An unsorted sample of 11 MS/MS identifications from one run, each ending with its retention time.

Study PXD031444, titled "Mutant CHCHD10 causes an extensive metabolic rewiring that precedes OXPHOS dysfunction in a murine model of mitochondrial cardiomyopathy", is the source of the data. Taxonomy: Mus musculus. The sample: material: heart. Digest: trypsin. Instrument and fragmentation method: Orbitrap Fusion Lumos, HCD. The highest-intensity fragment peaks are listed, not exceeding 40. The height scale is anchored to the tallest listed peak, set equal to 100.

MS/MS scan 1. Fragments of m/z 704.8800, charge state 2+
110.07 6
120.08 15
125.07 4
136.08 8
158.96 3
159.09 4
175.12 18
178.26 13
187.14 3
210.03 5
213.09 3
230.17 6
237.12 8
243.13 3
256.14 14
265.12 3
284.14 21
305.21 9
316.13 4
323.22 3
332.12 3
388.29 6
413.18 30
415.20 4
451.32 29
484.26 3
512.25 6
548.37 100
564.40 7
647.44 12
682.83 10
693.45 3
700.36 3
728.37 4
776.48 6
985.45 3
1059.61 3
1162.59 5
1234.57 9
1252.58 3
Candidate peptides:
  DSFPWEVPK[+304.2071], 99%
Explained peaks: 548.37 y2 | 413.18 PWE internal | 451.32 y1 | 284.14 PW internal | 120.08 immonium F | 256.14 PW-CO internal | 647.44 y3 | 305.21 intact tag | 512.25 PWEV internal | 776.48 y4 | 159.09 immonium W | 316.13 WE internal | 415.20 WEV internal | 332.12 b3-H2O | 1059.61 y6
Elution time: 71.1 minutes

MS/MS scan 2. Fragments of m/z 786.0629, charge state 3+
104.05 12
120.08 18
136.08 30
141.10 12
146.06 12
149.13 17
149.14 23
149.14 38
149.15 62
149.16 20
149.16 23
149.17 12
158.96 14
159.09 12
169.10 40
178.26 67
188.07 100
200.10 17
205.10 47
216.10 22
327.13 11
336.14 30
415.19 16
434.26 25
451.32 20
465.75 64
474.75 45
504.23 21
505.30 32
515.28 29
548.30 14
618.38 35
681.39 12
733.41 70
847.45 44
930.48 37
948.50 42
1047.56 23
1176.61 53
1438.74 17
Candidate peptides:
  [+304.2071]-EALDNTVEYVAQNTPAMW, 90%
Explained peaks: 733.41 b4 | 1176.61 b8 | 205.10 y1 | 847.45 b5 | 948.50 b6 | 169.10 PA internal | 930.48 b6-H2O | 618.38 b3 | 505.30 b2 | 136.08 immonium Y | 336.14 y2 | 434.26 b1 | 1047.56 b7 | 216.10 NT internal | 504.23 y4 | 1438.74 b10 | 200.10 AQ internal | 415.19 AQNT internal | 141.10 PA-CO internal | 104.05 immonium M | 159.09 immonium W
Elution time: 107.6 minutes

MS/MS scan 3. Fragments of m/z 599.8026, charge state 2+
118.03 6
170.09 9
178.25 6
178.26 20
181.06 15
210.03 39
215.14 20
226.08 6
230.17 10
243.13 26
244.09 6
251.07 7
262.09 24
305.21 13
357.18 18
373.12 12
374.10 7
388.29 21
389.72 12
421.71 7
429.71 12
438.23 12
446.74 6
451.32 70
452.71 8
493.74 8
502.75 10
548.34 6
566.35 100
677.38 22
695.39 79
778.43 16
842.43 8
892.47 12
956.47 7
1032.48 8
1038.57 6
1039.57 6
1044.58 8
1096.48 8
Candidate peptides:
  IENM[+15.9949]EDK[+304.2071], 99%
Explained peaks: 566.35 y2 | 695.39 y3 | 451.32 y1 | 243.13 b2 | 262.09 NM[+15.9949] internal | 677.38 y3-H2O | 215.14 a2 | 357.18 b3 | 778.43 y4-CH4SO | 305.21 intact tag | 389.72 y4-CH4SO(2+) | 892.47 y5-CH4SO | 842.43 y4 | 421.71 y4(2+) | 956.47 y5 | 548.34 y2-H2O | 244.09 EN internal | 226.08 EN-H2O internal
Elution time: 11.0 minutes

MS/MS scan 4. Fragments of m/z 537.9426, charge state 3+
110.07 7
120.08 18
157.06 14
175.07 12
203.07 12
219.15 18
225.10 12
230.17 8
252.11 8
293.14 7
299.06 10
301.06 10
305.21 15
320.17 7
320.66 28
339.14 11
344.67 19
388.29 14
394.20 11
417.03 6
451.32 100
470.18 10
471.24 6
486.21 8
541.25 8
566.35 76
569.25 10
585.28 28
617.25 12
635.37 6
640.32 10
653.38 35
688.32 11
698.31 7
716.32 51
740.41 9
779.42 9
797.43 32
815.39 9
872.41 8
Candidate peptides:
  VFSHNMVGSSDK[+304.2071], 99%
Explained peaks: 451.32 y1 | 566.35 y2 | 716.32 b6 | 653.38 y3 | 797.43 y5 | 585.28 b5 | 219.15 a2 | 120.08 immonium F | 305.21 intact tag | 157.06 SS-H2O internal | 225.10 SH internal | 175.07 SS internal | 203.07 SD internal | 339.14 SHN internal | 688.32 a6 | 470.18 SHNM internal | 815.39 b7 | 779.42 y5-H2O | 740.41 y4 | 486.21 FSHN internal | 252.11 HN internal | 872.41 b8 | 293.14 b5(2+) | 110.07 immonium H | 698.31 b6-H2O | 471.24 b4 | 635.37 y3-H2O
Elution time: 21.4 minutes

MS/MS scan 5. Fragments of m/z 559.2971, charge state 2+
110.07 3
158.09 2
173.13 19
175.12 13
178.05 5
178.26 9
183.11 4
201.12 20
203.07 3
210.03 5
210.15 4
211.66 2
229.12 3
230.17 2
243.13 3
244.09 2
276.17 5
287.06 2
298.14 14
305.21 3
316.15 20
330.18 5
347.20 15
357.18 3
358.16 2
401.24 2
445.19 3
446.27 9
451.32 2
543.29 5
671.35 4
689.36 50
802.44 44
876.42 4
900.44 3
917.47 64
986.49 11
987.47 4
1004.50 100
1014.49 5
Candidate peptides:
  ISDLENVATR, 99%
Explained peaks: 1004.50 y9 | 917.47 y8 | 689.36 y6 | 802.44 y7 | 316.15 b3 | 201.12 b2 | 173.13 a2 | 347.20 y3 | 298.14 b3-H2O | 175.12 y1 | 986.49 y9-H2O | 446.27 y4 | 276.17 y2 | 330.18 y3-NH3 | 543.29 y5-NH3 | 671.35 y6-H2O | 987.47 y9-NH3 | 183.11 b2-H2O | 445.19 SDLE internal | 229.12 DL internal | 203.07 SD internal | 900.44 y8-NH3 | 243.13 LE internal | 357.18 LEN internal | 358.16 DLE internal | 244.09 EN internal | 158.09 y1-NH3
Elution time: 23.0 minutes

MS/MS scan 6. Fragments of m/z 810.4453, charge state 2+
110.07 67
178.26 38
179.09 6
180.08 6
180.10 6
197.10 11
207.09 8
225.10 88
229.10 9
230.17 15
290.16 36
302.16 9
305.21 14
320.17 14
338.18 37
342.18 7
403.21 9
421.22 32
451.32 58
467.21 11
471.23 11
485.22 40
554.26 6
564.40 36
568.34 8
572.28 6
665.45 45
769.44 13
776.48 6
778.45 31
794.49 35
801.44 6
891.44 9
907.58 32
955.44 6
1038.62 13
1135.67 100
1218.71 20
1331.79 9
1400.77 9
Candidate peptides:
  HSLM[+15.9949]PMLETLK[+304.2071], 99%
Explained peaks: 1135.67 y7 | 225.10 b2 | 110.07 immonium H | 451.32 y1 | 665.45 y3 | 485.22 b4 | 338.18 b3 | 564.40 y2 | 794.49 y4 | 907.58 y5 | 421.22 b4-CH4SO | 778.45 precursor-CH4SO(2+) | 1218.71 y8-CH4SO | 305.21 intact tag | 320.17 b3-H2O | 1038.62 y6 | 197.10 a2 | 467.21 b4-H2O | 471.23 PMLE internal | 229.10 PM internal | 1331.79 y9-CH4SO | 891.44 b8-CH4SO | 207.09 b2-H2O | 568.34 y7(2+) | 342.18 PML internal | 801.44 precursor-H2O(2+) | 776.48 y4-H2O | 572.28 PMLET internal | 955.44 b8
Elution time: 52.7 minutes

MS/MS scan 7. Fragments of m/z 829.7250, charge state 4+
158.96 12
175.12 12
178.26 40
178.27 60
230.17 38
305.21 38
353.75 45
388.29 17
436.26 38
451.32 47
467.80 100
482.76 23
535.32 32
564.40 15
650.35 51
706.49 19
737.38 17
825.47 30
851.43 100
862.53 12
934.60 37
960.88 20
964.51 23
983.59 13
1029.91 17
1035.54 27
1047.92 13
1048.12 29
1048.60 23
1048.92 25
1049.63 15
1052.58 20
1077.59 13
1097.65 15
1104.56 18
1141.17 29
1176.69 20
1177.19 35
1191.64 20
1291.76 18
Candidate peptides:
  [+304.2071]-MVN[+0.9840]SNLASVEELK[+304.2071]EIDVEVRK[+304.2071], 99%
Explained peaks: 851.43 b5 | 467.80 y5(2+) | 650.35 b3 | 451.32 y1 | 353.75 y3(2+) | 436.26 b1 | 305.21 intact tag | 934.60 y5 | 1177.19 y15(2+) isotope | 535.32 b2 | 825.47 precursor-NH3(4+) | 1048.12 y12(2+) | 1141.17 y14(2+) | 1035.54 b7 | 964.51 b6 | 960.88 y20(3+) | 1191.64 b16(2+) | 1176.69 y15(2+) | 706.49 y3 | 1291.76 y8 | 737.38 b4 | 1097.65 y13(2+) | 1049.63 y6 | 1077.59 b14(2+) | 983.59 y11(2+) | 862.53 y9(2+)
Elution time: 84.0 minutes

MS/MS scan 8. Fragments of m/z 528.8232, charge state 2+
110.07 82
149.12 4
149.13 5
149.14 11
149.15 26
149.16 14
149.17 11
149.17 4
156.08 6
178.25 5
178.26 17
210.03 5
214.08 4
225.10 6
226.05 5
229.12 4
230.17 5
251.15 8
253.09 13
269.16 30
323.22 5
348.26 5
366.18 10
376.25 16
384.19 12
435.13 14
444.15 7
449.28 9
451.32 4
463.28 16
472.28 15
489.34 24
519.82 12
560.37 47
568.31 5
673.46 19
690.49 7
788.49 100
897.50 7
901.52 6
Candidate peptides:
  [+304.2071]-ALAIDHL, 98%
Explained peaks: 788.49 b5 | 110.07 immonium H | 560.37 b3 | 269.16 y2 | 489.34 b2 | 673.46 b4 | 376.25 b1 | 463.28 b6(2+) | 253.09 DH internal | 519.82 precursor-H2O(2+) | 384.19 y3 | 366.18 y3-H2O | 251.15 y2-H2O | 225.10 DH-CO internal | 348.26 a1 | 568.31 y5 | 229.12 ID internal
Elution time: 59.7 minutes

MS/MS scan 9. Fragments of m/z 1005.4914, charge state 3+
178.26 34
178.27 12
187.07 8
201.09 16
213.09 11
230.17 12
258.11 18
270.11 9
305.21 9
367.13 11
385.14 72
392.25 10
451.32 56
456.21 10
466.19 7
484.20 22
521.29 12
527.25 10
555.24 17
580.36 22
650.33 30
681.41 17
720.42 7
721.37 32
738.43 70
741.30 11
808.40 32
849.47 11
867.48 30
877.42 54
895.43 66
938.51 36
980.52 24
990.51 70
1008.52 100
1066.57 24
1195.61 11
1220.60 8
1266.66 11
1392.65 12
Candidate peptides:
  [+304.2071]-SEEASSLPN[+0.9840]GDVAGEAEGAAEGTEK[+304.2071], 95%
Explained peaks: 1008.52 b7 | 385.14 PN[+0.9840]GD internal | 738.43 y4 | 990.51 b7-H2O | 895.43 b6 | 451.32 y1 | 877.42 b6-H2O | 938.51 y6 | 721.37 b4 | 808.40 b5 | 867.48 y5 | 650.33 b3 | 980.52 a7 | 1066.57 y8 | 484.20 PN[+0.9840]GDV internal | 580.36 y2 | 258.11 AGE internal | 555.24 PN[+0.9840]GDVA internal | 681.41 y3 | 201.09 EA internal | 521.29 b2 | 1392.65 b11 | 849.47 y5-H2O | 1195.61 y9 | 1266.66 y10 | 213.09 PN[+0.9840] internal | 392.25 b1 | 305.21 intact tag | 270.11 PN[+0.9840]G internal | 1220.60 b9 | 187.07 GE internal | 720.42 y4-H2O
Elution time: 60.6 minutes

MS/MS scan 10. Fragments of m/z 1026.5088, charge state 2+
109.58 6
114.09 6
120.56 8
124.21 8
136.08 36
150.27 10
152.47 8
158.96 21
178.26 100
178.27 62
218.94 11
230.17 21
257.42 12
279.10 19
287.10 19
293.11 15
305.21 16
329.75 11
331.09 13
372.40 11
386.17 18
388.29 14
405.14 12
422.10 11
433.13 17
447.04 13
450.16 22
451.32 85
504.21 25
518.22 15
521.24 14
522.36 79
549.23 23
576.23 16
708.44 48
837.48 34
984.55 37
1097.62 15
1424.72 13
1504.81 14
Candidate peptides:
  YDGNVYENLFEWAK[+304.2071], 99%
Explained peaks: 451.32 y1 | 522.36 y2 | 708.44 y3 | 984.55 y5 | 136.08 immonium Y | 837.48 y4 | 549.23 b5 | 450.16 b4 | 287.10 DGN internal | 279.10 b2 | 386.17 DGNV internal | 433.13 b4-NH3 | 305.21 intact tag | 293.11 YE internal | 521.24 a5
Elution time: 97.6 minutes

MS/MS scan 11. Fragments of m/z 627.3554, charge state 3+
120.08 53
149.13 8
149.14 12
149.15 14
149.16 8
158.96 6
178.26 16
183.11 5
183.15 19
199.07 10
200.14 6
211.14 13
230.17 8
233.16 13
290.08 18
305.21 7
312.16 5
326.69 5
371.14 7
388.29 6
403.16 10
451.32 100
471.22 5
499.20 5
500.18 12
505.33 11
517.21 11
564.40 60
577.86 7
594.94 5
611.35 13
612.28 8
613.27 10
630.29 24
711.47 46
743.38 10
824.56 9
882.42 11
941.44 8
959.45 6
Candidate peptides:
  QVC[+57.0215]EIIESPLFLK[+304.2071], 99%
Explained peaks: 451.32 y1 | 564.40 y2 | 120.08 immonium F | 711.47 y3 | 630.29 b5 | 183.15 PL-CO internal | 290.08 C[+57.0215]E internal | 211.14 PL internal | 500.18 b4-NH3 | 517.21 b4 | 743.38 b6 | 403.16 C[+57.0215]EI internal | 613.27 b5-NH3 | 824.56 y4 | 941.44 b8-H2O | 612.28 b5-H2O | 305.21 intact tag | 371.14 b3-NH3 | 959.45 b8 | 200.14 a2 | 499.20 b4-H2O
Elution time: 88.6 minutes